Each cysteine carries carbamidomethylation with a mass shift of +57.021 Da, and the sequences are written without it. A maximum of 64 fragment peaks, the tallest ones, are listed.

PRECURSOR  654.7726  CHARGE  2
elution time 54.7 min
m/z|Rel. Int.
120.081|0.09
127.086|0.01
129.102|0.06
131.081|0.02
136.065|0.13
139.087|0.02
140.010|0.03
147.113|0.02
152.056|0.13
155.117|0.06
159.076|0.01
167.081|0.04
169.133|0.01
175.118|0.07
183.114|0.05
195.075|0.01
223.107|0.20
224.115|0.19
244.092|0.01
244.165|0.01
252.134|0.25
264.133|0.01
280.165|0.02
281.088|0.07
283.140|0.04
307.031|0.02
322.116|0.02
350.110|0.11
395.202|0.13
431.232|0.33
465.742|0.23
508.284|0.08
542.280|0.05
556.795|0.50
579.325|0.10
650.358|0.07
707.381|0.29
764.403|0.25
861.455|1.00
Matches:
* S(+79.97)LS(+79.97)PGGAALGYR, probability 99%
Elemental formula: C50H83N15O22P2 | Calculated monoisotopic mass: 1307.5312 Da | Share of listed intensity explained: 60% | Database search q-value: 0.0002 | Source protein: RNA-binding protein 15 (RBM15, Q96T37) | Position in protein: 292-303 | Neutral mass: 1307.531 Da | Order not fixed by the main ion series: S1-L2, G10-Y11
Peak labels: 861.455 y9, 431.232 y9^2+, 707.381 y7, 764.403 y8, 465.742 y10-98^2+, 395.202 y3, 350.110 b3-98, 579.325 y5, 508.284 y4, 175.118 y1, 650.358 y6, 281.088 b2, 183.114 b2-98, 283.140 int PGGA, 140.010 a1

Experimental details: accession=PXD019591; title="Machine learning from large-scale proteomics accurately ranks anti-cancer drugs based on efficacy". Source organism: Homo sapiens. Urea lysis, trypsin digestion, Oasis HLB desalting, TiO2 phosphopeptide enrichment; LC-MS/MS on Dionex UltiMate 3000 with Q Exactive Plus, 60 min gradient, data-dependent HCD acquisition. Conditions of this sample: material: cancer cell line. Digestion protease: trypsin. The mass spectrometer was Q Exactive Plus.